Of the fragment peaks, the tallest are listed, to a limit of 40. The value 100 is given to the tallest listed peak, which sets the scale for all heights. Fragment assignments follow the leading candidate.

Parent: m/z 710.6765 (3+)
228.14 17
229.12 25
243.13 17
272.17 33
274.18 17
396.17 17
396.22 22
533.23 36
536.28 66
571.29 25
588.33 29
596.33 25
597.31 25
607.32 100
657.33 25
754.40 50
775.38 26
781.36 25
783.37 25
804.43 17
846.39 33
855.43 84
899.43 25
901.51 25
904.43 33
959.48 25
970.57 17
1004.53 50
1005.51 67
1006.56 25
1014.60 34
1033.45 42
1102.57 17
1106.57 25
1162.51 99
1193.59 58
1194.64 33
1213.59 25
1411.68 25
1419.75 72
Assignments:
mz,ion
536.28,y4+
607.32,y5+
754.40,y6+
855.43,y7+
775.38,b6+
904.43,b7+
1033.45,b8+
1162.51,b9+
846.39,b14++
Rank 1: VFLHYDEEEITFAPTYR
P(correct): 99%
Mods: none | Chemical formula: C100H140N22O30 | Explained intensity: 37% | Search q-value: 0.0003 | Residues the ladder does not order: V1-D6, T15-R17

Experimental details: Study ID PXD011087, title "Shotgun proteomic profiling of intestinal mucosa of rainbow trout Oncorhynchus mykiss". The sample was prepared from Oncorhynchus mykiss. Experimental condition: material: posterior intestinal mucosa; treatment: Yersinia ruckeri biotype 2 (A7959-11) bath exposure; time: 3 days post exposure; extract: FASP tryptic digest. For digestion, trypsin was used. Measurements were performed with TripleTOF 5600 as the instrument.